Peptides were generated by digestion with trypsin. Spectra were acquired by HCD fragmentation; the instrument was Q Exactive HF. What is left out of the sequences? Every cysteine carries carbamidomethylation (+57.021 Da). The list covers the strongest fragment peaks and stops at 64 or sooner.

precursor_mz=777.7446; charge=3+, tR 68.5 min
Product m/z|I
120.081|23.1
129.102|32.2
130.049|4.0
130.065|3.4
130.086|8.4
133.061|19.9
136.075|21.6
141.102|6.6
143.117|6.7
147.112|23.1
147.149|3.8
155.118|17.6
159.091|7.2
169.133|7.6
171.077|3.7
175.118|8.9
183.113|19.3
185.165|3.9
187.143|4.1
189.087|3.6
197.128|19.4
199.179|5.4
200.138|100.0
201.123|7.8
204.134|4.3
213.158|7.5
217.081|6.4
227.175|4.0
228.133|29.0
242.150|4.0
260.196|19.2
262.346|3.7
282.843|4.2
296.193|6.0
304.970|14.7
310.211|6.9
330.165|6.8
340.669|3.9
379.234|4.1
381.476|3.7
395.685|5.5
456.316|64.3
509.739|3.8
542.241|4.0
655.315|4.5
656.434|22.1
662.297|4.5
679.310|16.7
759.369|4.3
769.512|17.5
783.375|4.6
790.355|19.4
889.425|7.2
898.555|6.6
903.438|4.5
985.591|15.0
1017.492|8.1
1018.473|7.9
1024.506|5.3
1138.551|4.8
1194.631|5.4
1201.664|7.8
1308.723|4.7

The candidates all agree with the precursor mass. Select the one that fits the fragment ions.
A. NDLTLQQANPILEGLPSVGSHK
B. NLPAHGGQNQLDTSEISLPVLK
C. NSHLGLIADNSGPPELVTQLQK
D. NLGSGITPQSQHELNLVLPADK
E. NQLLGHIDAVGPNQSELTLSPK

Candidate B. For the b and y ions, the match counts are 1 for A, 11 for B, 1 for C, 2 for D and 1 for E.

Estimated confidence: 99%
Assignments: 129.102 (y1-H2O) | 130.086 (y1-NH3) | 147.112 (y1) | 169.133 (int(PV-CO)) | 171.077 (int(TS-H2O)) | 183.113 (int(IS-H2O)) | 185.165 (int(VL-CO)) | 189.087 (int(TS)) | 197.128 (int(PV)) | 200.138 (a2) | 201.123 (int(IS)) | 213.158 (int(VL)) | 217.081 (int(DT)) | 228.133 (b2) | 242.150 (int(QL)) | 260.196 (y2) | 310.211 (int(LPV)) | 330.165 (int(LDT)) | 456.316 (y4) | 656.434 (y6) | 769.512 (y7) | 889.425 (b9) | 898.555 (y8) | 985.591 (y9) | 1017.492 (b10) | 1201.664 (y11)